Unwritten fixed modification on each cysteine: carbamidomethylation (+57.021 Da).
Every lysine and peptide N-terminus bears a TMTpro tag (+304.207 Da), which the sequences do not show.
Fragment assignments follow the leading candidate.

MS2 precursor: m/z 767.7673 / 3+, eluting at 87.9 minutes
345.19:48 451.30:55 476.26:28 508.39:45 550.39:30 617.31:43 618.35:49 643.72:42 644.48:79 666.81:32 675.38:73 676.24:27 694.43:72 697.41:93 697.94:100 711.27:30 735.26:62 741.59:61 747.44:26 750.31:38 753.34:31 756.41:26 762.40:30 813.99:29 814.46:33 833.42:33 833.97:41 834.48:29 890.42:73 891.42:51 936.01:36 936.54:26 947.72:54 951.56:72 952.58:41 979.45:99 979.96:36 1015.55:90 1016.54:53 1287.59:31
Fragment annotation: 345.19 [y3]; 618.35 [y5]; 643.72 [y13^2]; 675.38 [y6]; 676.24 [y6+i]; 697.41 [b12-18^2]; 735.26 [b13^2]; 756.41 [b5-18]; 762.40 [y7]; 814.46 [b15^2]; 833.42 [y8]; 890.42 [y9]; 891.42 [y9+i]; 936.01 [b17^2]; 979.45 [b18^2]; 1015.55 [b8]; 1016.54 [b8+i]
Sequence: LTPTGLGAPVTVGASGWSGLR [90%]
Molecular formula: C97[13C]7H170N26[15N]2O30 | Monoisotopic mass: 2300.2813 Da | Bonds covered: 8 of 20 | Source protein: Putative large secreted protein (KY5_6071c, A0A291QH96) | Protein's organism: Streptomyces formicae | Neutral mass: 2300.280 Da

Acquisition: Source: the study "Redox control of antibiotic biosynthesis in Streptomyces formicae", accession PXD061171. The biological material was derived from Streptomyces formicae. Experimental condition: material: whole-cell biomass; medium: SFM agar; time: 5 days growth. Proteolytic enzyme: trypsin. Fragment spectra were generated by CID and measured on Orbitrap Eclipse. Fragments were measured at unit resolution, so match them within 0.5 m/z.